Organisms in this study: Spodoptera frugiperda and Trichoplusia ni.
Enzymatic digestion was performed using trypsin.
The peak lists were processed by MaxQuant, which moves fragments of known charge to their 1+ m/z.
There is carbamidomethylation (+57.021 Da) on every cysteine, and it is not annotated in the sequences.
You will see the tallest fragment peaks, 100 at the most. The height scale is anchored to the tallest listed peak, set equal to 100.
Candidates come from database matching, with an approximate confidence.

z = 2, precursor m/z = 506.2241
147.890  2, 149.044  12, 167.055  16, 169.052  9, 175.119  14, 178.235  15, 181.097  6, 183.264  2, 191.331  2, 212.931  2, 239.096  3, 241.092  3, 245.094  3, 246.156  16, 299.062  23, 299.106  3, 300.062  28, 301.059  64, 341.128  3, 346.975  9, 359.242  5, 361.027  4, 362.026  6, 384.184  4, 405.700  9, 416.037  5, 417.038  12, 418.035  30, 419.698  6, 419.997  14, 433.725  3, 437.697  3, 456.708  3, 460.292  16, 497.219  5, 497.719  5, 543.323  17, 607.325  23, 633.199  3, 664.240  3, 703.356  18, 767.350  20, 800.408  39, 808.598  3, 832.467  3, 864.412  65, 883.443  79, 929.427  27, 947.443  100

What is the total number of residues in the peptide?
8 residues long.

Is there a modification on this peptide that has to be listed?
Yes, specifically oxidation on M1 and oxidation on M4.

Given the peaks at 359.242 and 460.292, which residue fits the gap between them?
The separation is 101.050, consistent with threonine (T) at residue mass 101.048.

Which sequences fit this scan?
M[+15.9949]PCM[+15.9949]TIAR
Certainty: 99%

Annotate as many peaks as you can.
y7 at 864.412; y7-CH4SO at 800.408; y5 at 607.325; y6 at 767.350; y6-CH4SO at 703.356; y5-CH4SO at 543.323; y2 at 246.156; y4 at 460.292; y1 at 175.119; b2-CH4SO at 181.097; y3 at 359.242; prec-NH3++ at 497.719; prec-H2O++ at 497.219; y6++ at 384.184; b2 at 245.094; b3-CH4SO at 341.128

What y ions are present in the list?
y1, y2, y3, y4, y5, y6 and y7.

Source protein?
Heat shock protein 60 (Hsp60, A0A2H1WYZ7, Spodoptera frugiperda), residues 472 to 479; it is shared, with other genes numbering 2.

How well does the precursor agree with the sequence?
Taking 506.2246 as the calculated m/z, the error equals -1.1 ppm.